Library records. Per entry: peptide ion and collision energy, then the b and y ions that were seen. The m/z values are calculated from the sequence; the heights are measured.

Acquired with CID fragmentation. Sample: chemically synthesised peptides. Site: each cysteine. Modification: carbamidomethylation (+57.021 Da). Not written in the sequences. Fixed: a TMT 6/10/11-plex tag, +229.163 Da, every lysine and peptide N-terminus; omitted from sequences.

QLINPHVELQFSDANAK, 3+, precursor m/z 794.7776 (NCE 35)
358.229	7	b(1)+
376.276	25	y(1)+
447.313	18	y(2)+
466.779	76	b(6)++
471.313	12	b(2)+
516.314	68	b(7)++
555.293	1	y(8)++
561.356	36	y(3)+
580.835	100	b(8)++
584.397	19	b(3)+
611.835	1	y(9)++
632.393	50	y(4)+
637.377	61	b(9)++
676.356	1	y(10)++
698.440	74	b(4)+
701.406	97	b(10)++
725.891	3	y(11)++
747.420	37	y(5)+
774.940	42	b(11)++
795.493	2	b(5)+
818.456	23	b(12)++
834.452	90	y(6)+
842.946	19	y(13)++
875.970	86	b(13)++
899.968	1	y(14)++
911.488	54	b(14)++
932.552	18	b(6)+
956.510	3	y(15)++
968.510	38	b(15)++
981.520	85	y(7)+
1004.029	46	b(16)++
1013.052	6	y(16)++
1031.620	13	b(7)+
1109.579	34	y(8)+
1160.662	4	b(8)+
1222.663	21	y(9)+
1273.747	5	b(9)+
1351.706	25	y(10)+
1401.805	1	b(10)+
1450.774	7	y(11)+

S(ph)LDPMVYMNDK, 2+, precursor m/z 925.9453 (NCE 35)
376.276	20	y(1)+
397.169	3	b(1)+
450.228	2	y(5)++
491.303	2	y(2)+
605.346	5	y(3)+
613.809	1	y(8)++
625.280	36	b(3)+
722.332	3	b(4)+
727.865	2	y(10)++
736.386	9	y(4)+
853.373	7	b(5)+
899.449	21	y(5)+
952.441	6	b(6)+
998.518	7	y(6)+
1115.505	3	b(7)+
1129.558	2	y(7)+
1226.611	100	y(8)+
1246.545	2	b(8)+
1341.638	6	y(9)+
1360.588	1	b(9)+
1454.722	5	y(10)+
1475.615	7	b(10)+

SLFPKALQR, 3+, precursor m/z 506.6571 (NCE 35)
175.119	16	y(1)+
303.178	2	y(2)+
317.202	5	b(1)+
416.262	2	y(3)+
430.286	16	b(2)+
471.308	19	y(6)++
487.299	8	y(4)+
516.336	33	b(5)++
544.843	11	y(7)++
551.855	50	b(6)++
577.355	16	b(3)+
601.385	9	y(8)++
608.397	60	b(7)++
672.426	100	b(8)++
674.407	3	b(4)+
941.609	3	y(6)+

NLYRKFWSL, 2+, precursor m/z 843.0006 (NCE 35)
344.213	10	b(1)+
455.273	3	y(5)++
457.297	9	b(2)+
533.324	1	y(6)++
567.363	12	b(5)++
614.856	9	y(7)++
620.361	10	b(3)+
640.898	46	b(6)++
671.398	12	y(8)++
733.937	100	b(7)++
776.462	18	b(4)+
777.453	93	b(8)++
909.540	12	y(5)+
1065.641	6	y(6)+
1228.704	6	y(7)+
1280.788	3	b(6)+
1341.788	6	y(8)+

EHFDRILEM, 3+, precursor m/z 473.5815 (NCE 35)
150.058	7	y(1)+
248.639	7	b(2)++
279.101	2	y(2)+
322.174	2	b(3)++
331.189	3	y(5)++
359.213	8	b(1)+
379.687	4	b(4)++
457.738	14	b(5)++
462.236	7	y(7)++
496.272	18	b(2)+
514.280	6	b(6)++
570.822	50	b(7)++
635.343	100	b(8)++
661.370	3	y(5)+
758.367	3	b(4)+
776.397	7	y(6)+
923.466	5	y(7)+

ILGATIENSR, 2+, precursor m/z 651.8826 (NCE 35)
262.151	3	y(2)+
343.254	57	b(1)+
376.194	35	y(3)+
456.338	36	b(2)+
505.237	6	y(4)+
513.360	16	b(3)+
584.397	21	b(4)+
618.321	8	y(5)+
685.445	27	b(5)+
719.368	13	y(6)+
790.405	13	y(7)+
798.529	19	b(6)+
847.427	68	y(8)+
927.571	44	b(7)+
960.511	100	y(9)+
1041.614	10	b(8)+
1128.646	8	b(9)+

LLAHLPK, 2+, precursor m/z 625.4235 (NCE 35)
343.254	14	b(1)+
376.276	17	y(1)+
389.263	1	b(5)++
454.300	1	y(6)++
456.338	23	b(2)+
473.328	100	y(2)+
527.375	34	b(3)+
586.413	21	y(3)+
664.434	37	b(4)+
723.471	23	y(4)+
777.518	51	b(5)+
794.509	17	y(5)+
874.571	2	b(6)+
907.593	12	y(6)+